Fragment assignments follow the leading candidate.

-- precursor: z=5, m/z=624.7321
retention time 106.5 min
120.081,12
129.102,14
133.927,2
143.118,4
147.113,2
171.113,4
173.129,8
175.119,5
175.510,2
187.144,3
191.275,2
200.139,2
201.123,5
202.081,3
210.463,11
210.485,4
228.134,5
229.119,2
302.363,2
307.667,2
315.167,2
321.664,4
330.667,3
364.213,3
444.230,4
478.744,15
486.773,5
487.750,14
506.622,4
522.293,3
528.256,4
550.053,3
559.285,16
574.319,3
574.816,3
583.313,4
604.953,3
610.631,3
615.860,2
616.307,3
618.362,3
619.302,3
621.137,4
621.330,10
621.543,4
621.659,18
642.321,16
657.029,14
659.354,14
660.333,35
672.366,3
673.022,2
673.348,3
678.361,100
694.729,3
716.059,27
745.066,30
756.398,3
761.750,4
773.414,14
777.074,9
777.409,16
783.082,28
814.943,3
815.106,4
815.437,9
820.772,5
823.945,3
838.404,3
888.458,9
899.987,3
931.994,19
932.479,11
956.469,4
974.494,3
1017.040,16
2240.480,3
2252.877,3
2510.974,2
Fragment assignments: 175.119: y1; 574.319: y9++; 506.622: y12+++; 823.945: y13++; 888.458: y14++; 931.994: y15++; 621.659: y15+++; 659.354: y16+++; 1017.040: y17++; 678.361: y17+++; 716.059: y18+++; 745.066: y19+++; 783.082: y20+++; 820.772: y21+++; 559.285: b5; 660.333: b6; 330.667: b6++; 773.414: b7; 444.230: b8++; 974.494: b9; 487.750: b9++; 814.943: y13-H2O++; 815.437: y13-NH3++; 899.987: y15-CH4SO++; 642.321: b6-H2O; 321.664: b6-H2O++; 756.398: b7-NH3; 956.469: b9-H2O; 478.744: b9-H2O++; 621.137: parent-H2O^5; 621.330: parent-NH3^5; 143.118: internal LG-CO; 171.113: internal LG; 173.129: internal SL-CO; 200.139: internal LN-CO; 201.123: internal SL; 202.081: internal NS; 228.134: internal LN; 315.167: internal LNS; 574.816: y9++ iso1
Shortlist:
* RTTEATLNSLGISEELKEKLRDVM[+15.9949]VDR - 99%
PTMs: oxidation on M24
Molecular formula: C130H227N39O47S
Calculated monoisotopic mass: 3118.6292 Da
Intensity explained: 72%
Observed mass: 3118.624 Da
Stretches of unproven order: R1-A5, L16-E18, K19-D26

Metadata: Sampled organism(s): Homo sapiens. The sample: material: cultured breast cancer cells. The digest was prepared with trypsin. Method used for fragmentation: HCD.